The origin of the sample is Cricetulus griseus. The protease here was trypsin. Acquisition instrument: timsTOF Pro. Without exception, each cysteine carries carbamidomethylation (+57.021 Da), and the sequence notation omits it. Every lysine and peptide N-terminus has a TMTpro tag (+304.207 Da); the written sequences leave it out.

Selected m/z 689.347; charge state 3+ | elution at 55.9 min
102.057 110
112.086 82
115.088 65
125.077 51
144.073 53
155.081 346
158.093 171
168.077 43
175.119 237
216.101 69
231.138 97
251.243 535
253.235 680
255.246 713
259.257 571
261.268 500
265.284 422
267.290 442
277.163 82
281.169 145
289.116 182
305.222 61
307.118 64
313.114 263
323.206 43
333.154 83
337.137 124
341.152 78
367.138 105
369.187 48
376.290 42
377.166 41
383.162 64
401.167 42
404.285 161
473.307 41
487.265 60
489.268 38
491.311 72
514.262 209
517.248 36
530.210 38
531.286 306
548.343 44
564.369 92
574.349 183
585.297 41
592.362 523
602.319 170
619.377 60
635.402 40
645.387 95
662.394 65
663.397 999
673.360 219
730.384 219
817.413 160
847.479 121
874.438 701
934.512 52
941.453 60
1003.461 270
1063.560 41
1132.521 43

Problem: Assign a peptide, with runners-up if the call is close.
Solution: VSTAPSSEEGSGAAPGTTR, probability 0.99

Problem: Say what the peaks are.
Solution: {"immonium R-NH3": 112.086, "internal PG": 155.081, "y_1-NH3": 158.093, "y_1": 175.119, "a_1": 376.290, "internal PSSE": 401.167, "b_1": 404.285, "b_2-H2O": 473.307, "b_2": 491.311, "y_5-NH3": 514.262, "internal PSSEE": 530.210, "y_5": 531.286, "a_3": 564.369, "b_3-H2O": 574.349, "y_6-NH3": 585.297, "b_3": 592.362, "y_6": 602.319, "a_4": 635.402, "b_4-H2O": 645.387, "b_4": 663.397, "y_7": 673.360, "y_8": 730.384, "y_9": 817.413, "b_6": 847.479, "y_10": 874.438, "b_7": 934.512, "y_11": 1003.461, "b_8": 1063.560, "y_12": 1132.521}

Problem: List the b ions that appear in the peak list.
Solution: b1, b2, b3, b4, b6, b7 and b8.

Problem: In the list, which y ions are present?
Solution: y1, y5, y6, y7, y8, y9, y10, y11 and y12.

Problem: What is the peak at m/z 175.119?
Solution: m/z 175.119: y_1, the last residue (R), charge 1+.

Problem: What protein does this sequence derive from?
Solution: Treacle protein isoform X2 (Tcof1, A0A9J7GTW8), residues 589 to 607; number of other genes with the same peptide: 1.